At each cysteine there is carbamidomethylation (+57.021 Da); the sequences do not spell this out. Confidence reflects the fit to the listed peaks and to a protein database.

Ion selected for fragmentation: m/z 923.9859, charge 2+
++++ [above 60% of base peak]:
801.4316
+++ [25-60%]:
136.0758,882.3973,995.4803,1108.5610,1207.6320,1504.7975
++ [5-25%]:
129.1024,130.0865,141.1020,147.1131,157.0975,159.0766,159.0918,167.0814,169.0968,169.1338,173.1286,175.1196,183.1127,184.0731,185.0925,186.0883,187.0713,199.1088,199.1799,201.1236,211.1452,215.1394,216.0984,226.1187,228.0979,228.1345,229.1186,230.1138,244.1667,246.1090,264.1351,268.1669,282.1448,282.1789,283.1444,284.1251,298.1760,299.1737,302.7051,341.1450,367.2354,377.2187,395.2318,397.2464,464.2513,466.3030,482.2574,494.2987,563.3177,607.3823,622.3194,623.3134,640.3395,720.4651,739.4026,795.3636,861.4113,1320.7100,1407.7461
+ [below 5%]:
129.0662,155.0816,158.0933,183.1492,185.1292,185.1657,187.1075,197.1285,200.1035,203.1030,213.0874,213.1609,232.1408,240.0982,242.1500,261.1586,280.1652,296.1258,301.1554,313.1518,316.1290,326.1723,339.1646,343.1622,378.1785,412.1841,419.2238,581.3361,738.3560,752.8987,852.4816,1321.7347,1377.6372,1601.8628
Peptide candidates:
- SASPPSLVLISGDEVYGR	firm
Formula: C81H131N21O28
Calculated monoisotopic mass: 1845.9472 Da
Error: +5.4 ppm
Matched intensity: 65%
Backbone bonds with an ion: 13 of 17
Measured neutral mass: 1845.957 Da
Peak assignments: 136.0758 is imm Y, 157.0975 is internal SP-CO, 158.0933 is y1-NH3+, 159.0766 is b2+, 167.0814 is internal SP-H2O, 173.1286 is internal SL-CO, 175.1196 is y1+, 183.1127 is internal SL-H2O, 185.0925 is internal SP, 185.1657 is internal LV-CO, 201.1236 is internal SL, 213.1609 is internal LV, 228.0979 is b3-H2O+, 229.1186 is internal EV, 232.1408 is y2+, 246.1090 is b3+, 264.1351 is internal SPP-H2O, 280.1652 is internal PSL-H2O, 282.1448 is internal SPP, 298.1760 is internal PSL, 343.1622 is b4+, 378.1785 is y3-NH3+, 395.2318 is internal PPSL, 397.2464 is internal PSLV, 494.2987 is internal PPSLV, 607.3823 is internal PPSLVL, 622.3194 is b7-H2O+, 623.3134 is y5+, 640.3395 is b7+, 739.4026 is b8+, 752.8987 is y14++, 795.3636 is y7+, 801.4316 is y15++, 852.4816 is b9+, 882.3973 is y8+, 995.4803 is y9+, 1108.5610 is y10+, 1207.6320 is y11+, 1320.7100 is y12+, 1407.7461 is y13+, 1504.7975 is y14+, 1601.8628 is y15+

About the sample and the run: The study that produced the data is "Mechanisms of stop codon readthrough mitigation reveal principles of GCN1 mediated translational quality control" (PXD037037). Species listed for the study: Caenorhabditis elegans and Homo sapiens. Digestion protease: trypsin. Fragmentation was carried out by HCD, with Q Exactive HF as the instrument.